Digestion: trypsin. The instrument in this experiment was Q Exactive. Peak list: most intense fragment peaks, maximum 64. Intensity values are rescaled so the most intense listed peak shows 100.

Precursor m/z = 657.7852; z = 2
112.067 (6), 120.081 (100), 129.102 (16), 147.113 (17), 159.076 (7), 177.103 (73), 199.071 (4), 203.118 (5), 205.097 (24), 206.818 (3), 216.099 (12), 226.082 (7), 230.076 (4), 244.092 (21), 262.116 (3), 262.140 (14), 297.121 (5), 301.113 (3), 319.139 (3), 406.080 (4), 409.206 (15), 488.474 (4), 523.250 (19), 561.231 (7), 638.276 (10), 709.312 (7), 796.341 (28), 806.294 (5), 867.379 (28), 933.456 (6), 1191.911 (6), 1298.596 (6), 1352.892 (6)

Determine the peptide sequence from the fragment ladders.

For the precursor at m/z 657.7852 in charge state 2+, the neutral mass is 1313.556 Da.

Starting from water plus a proton (19.018), the y series reads from the C-terminus:
y1 147.113: +128.095 = K
y2 262.140: +115.027 = D
y3 409.206: +147.066 = F
y4 523.250: +114.044 = N
y5 638.276: +115.026 = D
y6 709.312: +71.036 = A
y7 796.341: +87.029 = S
y8 867.379: +71.038 = A
End of the y ladder to MH+: 447.18 = a gap, not read here

Take a proton (1.007) as the start and read the b series from the N-terminus:
b2 205.097: +204.090 = perhaps F + G (order unknown)
b3 319.139: +114.042 = N

From b 319.139, y 867.379 and the neutral mass: 129.05 = E

Sequence with mass gaps: {204.090}NEASADNFDK.

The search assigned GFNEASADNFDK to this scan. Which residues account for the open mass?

204.090: GF, 204.090 by calculation
The peptide's calculated mass is 1313.552 Da.

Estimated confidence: 0.99
Marked peaks:
  120.081 imm F
  177.103 a2
  867.379 y8
  796.341 y7
  205.097 b2
  244.092 int NE
  523.250 y4
  147.113 y1
  129.102 y1-H2O
  409.206 y3
  262.140 y2
  216.099 int NE-CO
  638.276 y5
  709.312 y6
  226.082 int NE-H2O
  159.076 int AS
  230.076 int DN
  262.116 int FN
  301.113 int ADN
  319.139 b3